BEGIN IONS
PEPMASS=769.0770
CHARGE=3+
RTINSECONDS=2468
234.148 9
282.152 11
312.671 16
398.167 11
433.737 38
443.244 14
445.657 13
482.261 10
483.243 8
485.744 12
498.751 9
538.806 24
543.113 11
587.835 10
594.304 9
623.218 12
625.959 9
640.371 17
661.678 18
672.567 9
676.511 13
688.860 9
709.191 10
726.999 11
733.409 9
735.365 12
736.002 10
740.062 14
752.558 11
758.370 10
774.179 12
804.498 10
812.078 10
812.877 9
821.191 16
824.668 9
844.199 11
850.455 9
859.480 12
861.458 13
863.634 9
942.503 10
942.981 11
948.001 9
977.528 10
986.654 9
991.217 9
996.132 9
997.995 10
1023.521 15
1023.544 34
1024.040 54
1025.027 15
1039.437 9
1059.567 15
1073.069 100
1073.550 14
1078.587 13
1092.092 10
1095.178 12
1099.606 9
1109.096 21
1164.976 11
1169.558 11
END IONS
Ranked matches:
* VKSEPVEPPLPSQLHLMYVAA 0.90
Chemical formula: C106H169N25O30S
Precursor mass error: -4.2 ppm
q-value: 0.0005
Organism: Mus musculus
Residues the ladder does not order: V1-V6, E7-P8, P11-Y18
Peaks accounted for: 640.371 is b6; 433.737 is b8²⁺; 482.261 is b9²⁺; 538.806 is b10²⁺; 1023.544 is b18²⁺; 1073.069 is b19²⁺; 1059.567 is b10-NH3; 1099.606 is b20-H2O²⁺; 1024.040 is b18²⁺ M+1

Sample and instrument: The biological material was derived from Mus musculus. The sample: material: plasma; extract: endogenous peptide extract. Protease: none. Instrument for these spectra: timsTOF HT.